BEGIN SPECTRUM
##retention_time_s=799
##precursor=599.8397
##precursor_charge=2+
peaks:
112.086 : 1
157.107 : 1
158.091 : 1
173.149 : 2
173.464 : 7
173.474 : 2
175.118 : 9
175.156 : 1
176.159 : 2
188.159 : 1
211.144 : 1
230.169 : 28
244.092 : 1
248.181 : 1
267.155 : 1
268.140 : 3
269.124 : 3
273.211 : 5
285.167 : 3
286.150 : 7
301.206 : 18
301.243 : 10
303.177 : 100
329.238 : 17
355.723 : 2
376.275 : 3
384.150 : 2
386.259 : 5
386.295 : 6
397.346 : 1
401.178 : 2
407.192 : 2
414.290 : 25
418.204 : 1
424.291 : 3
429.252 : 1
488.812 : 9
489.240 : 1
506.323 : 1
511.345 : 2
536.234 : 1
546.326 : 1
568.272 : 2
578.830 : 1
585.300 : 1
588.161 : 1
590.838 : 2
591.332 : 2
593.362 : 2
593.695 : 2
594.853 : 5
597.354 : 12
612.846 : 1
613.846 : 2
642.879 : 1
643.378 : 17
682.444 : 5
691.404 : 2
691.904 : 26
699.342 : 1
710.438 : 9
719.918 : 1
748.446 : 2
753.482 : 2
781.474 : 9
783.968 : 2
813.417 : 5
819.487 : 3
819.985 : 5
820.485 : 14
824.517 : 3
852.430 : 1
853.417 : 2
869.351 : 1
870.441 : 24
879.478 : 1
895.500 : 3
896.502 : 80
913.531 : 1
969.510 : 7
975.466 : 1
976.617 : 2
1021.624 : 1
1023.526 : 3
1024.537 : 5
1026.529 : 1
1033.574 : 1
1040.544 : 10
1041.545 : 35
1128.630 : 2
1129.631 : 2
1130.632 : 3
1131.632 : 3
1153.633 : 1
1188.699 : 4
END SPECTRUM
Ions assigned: 175.118 is y1; 303.177 is y2; 418.204 is y3; 489.240 is y4; 813.417 is y7; 870.441 is y8; 329.238 is b1; 386.259 is b2; 597.354 is b4; 710.438 is b5; 781.474 is b6; 896.502 is b7; 157.107 is y1-H2O; 158.091 is y1-NH3; 285.167 is y2-H2O; 286.150 is y2-NH3; 401.178 is y3-NH3; 585.300 is y5-NH3; 699.342 is y6-NH3; 852.430 is y8-H2O; 853.417 is y8-NH3; 879.478 is b7-NH3; 301.243 is a1; 682.444 is a5; 753.482 is a6; 590.838 is parent-H2O++; 244.092 is int DQ; 269.124 is int GPN; 112.086 is immonium R-NH3; 230.169 is cleaved tag
Call: (tmt)-VGPNLADQR - firm
Modifications: a TMT 6/10/11-plex tag on the N-terminus | Matched intensity: 55% | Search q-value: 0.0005 | From protein: Gylcosyl hydrolase 115 C-terminal domain-containing protein (CTHT_0018210, G0S2R7) | Location: 785-793 | Species: Chaetomium thermophilum

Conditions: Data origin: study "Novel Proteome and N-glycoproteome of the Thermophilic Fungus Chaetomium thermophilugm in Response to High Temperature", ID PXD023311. The sample originates from Thermochaetoides thermophila. The sample: strain: CGMCC 3.17990; material: mycelium; medium: CCM medium; time: 3 days growth; temperature: 30, 50 and 55 °C mixed in one TMT set; fraction: 2. Peptides were generated by digestion with trypsin. The fragmentation method was HCD, and the measurements were made on Q Exactive Plus.